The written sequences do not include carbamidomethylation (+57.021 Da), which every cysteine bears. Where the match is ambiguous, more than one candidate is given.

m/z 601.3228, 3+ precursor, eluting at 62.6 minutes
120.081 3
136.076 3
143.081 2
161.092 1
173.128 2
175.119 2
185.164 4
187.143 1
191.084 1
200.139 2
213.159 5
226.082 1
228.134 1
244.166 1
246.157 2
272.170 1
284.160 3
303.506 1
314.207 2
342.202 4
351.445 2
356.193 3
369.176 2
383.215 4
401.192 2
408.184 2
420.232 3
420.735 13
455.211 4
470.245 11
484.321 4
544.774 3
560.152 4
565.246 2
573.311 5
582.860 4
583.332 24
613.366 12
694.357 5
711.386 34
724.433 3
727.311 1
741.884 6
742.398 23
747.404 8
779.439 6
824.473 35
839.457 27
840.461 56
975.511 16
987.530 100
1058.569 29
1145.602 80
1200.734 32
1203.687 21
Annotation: 136.08 Y immonium; 161.09 a2; 175.12 y1; 200.14 internal NL-CO; 228.13 internal NL; 246.16 y2; 284.16 b3-H2O; 356.19 y6 2+; 383.22 y3; 470.25 y4; 573.31 y10 2+; 583.33 y5; 694.36 y6-NH3; 711.39 y6; 741.88 y13-H2O 2+; 824.47 y7; 987.53 y8; 1058.57 y9; 1145.60 y10
Best candidate: STLQNLSAYLQLSHAR
Assignment confidence: near certain
PTMs: none | Chemical formula: C78H128N24O25 | Precursor error: -0.9 ppm | Intensity explained: 56% | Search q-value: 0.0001 | Order not shown by the fragments: S1-L6

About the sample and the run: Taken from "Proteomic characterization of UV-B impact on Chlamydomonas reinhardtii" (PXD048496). The origin of the sample is Chlamydomonas reinhardtii. Sample conditions: material: cells, membrane-enriched pellet; treatment: UV-B; time: 16 h; medium: High Salt Medium. Proteins were subjected to digestion with trypsin. Instrument: Q Exactive HF.